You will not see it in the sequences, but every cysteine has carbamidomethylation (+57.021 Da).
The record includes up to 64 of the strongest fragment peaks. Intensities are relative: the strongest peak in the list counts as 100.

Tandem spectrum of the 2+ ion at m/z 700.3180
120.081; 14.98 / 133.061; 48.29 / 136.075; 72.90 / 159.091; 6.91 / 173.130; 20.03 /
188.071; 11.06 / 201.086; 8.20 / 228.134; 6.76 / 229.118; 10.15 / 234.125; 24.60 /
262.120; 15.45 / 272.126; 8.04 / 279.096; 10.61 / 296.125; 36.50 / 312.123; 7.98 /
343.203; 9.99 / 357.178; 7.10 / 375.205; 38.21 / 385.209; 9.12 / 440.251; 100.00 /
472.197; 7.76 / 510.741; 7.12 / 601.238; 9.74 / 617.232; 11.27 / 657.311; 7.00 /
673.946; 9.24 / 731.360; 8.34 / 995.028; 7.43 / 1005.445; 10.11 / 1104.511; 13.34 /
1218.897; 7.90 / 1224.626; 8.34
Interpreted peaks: [(133.061, "y1"), (296.125, "y2"), (262.120, "b2"), (375.205, "b3"), (731.360, "b6"), (1005.445, "b8"), (1104.511, "b9"), (279.096, "y2-NH3"), (234.125, "a2"), (229.118, "int(LD)"), (357.178, "int(LDQ)"), (120.081, "imm(F)"), (136.075, "imm(Y)")]
Peptide call: NFILDQCNVYN, firm, 99%
PTMs: only the fixed ones
Molecular formula: C61H90N16O20S
Theoretical neutral mass: 1398.6238 Da
Precursor mass error: -1.7 ppm
Matched intensity: 54%
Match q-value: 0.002
Organism: Homo sapiens
Measured neutral mass: 1398.621 Da
Order not shown by the fragments: N1-F2, L4-Q6, C7-N8

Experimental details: Sample: Homo sapiens. Conditions of this sample: strain: HEK293T; material: cell lysate immunoprecipitate; genotype: overexpression of tagged ZMYND8, ubiquitin and SPOP. The digestion used trypsin. Which instrument? LTQ Orbitrap Elite. Note that fragments of known charge are reported as if singly charged.